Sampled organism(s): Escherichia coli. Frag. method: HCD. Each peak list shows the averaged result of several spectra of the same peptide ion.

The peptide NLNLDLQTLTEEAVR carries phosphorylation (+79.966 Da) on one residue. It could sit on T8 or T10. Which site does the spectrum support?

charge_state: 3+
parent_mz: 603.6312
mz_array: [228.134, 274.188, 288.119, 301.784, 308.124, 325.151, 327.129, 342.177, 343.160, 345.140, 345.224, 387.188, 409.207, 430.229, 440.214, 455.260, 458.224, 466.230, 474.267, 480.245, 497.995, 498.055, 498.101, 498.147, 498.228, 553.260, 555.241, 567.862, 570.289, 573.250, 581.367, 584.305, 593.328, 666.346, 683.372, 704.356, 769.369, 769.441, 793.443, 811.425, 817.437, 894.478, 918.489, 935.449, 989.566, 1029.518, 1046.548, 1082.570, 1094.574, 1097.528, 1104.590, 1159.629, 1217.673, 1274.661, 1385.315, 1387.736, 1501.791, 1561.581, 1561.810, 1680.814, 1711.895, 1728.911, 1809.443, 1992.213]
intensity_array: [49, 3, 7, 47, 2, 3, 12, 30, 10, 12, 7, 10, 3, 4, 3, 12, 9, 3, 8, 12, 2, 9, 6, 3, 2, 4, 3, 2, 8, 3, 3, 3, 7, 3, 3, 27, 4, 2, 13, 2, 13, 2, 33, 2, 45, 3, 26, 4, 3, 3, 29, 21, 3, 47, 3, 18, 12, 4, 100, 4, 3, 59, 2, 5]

Modification site T8, peptide NLNLDLQT[+79.9663]LTEEAVR. ion(s): y6 at 704.356 and y7 at 817.437 | fits: T8 | does not fit: T10.

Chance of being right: 0.99
Assignments: 228.13 -> b2; 274.19 -> y2; 325.15 -> b3-NH3; 342.18 -> b3; 343.16 -> NLD internal; 345.22 -> y3; 455.26 -> b4; 474.27 -> y4; 553.26 -> b5-NH3; 555.24 -> y9-NH3^2; 570.29 -> b5; 666.35 -> b6-NH3; 683.37 -> b6; 704.36 -> y6; 811.43 -> b7; 817.44 -> y7